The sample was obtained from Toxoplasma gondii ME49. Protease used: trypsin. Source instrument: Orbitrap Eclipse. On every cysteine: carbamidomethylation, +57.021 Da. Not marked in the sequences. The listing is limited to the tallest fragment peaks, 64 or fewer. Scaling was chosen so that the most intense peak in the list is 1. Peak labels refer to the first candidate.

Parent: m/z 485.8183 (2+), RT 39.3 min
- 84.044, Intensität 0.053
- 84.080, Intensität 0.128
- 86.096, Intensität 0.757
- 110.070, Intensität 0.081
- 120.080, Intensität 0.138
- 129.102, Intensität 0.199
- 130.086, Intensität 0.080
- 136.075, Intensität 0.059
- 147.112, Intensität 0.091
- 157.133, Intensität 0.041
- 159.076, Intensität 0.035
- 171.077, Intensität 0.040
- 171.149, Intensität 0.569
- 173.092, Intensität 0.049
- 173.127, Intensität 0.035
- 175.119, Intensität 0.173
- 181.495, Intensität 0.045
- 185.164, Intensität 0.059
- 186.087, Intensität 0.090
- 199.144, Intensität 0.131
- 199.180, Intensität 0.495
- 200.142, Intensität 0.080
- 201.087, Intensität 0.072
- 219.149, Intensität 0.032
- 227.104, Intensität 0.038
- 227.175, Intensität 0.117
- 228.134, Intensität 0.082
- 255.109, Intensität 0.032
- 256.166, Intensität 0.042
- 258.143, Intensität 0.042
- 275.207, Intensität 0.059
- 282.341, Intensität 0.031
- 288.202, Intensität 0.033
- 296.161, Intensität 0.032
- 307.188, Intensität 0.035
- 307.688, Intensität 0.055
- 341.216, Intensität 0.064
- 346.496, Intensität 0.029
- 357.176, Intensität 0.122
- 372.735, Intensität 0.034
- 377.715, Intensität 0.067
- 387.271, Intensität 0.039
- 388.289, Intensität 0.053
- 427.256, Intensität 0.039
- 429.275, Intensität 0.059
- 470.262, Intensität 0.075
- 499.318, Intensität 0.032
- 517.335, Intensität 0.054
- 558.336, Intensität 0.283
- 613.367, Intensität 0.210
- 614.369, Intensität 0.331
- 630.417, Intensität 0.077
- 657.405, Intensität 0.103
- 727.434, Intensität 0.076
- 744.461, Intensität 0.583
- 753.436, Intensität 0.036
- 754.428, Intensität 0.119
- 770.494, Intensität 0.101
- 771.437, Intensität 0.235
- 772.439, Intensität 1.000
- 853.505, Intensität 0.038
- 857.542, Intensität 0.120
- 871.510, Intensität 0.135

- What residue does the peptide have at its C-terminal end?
  Lysine, written K.

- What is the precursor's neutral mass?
  969.622 Da, which is the difference m/z − 1.00728 multiplied by 2.

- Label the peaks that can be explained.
  147.112 y1 +K; 275.207 y2 +K; 388.289 y3 +L; 517.335 y4 +E; 630.417 y5 +I; 744.461 y6 +N; 372.735 y6^2; 857.542 y7 +I; 429.275 y7^2; 227.175 b2 +LI; 341.216 b3 +N; 129.102 y1-H2O; 130.086 y1-NH3; 499.318 y4-H2O; 727.434 y6-NH3; 199.180 a2; 357.176 internal NIE; 470.262 internal INIE; 84.044 imm E-H2O; 84.080 imm K-NH3; 86.096 imm L/I

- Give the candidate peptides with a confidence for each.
  LINIELKK, near certain, 99%

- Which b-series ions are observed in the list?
  b2 and b3.

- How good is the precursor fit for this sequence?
  The m/z should be 485.8184 in theory, so the error is -0.2 ppm.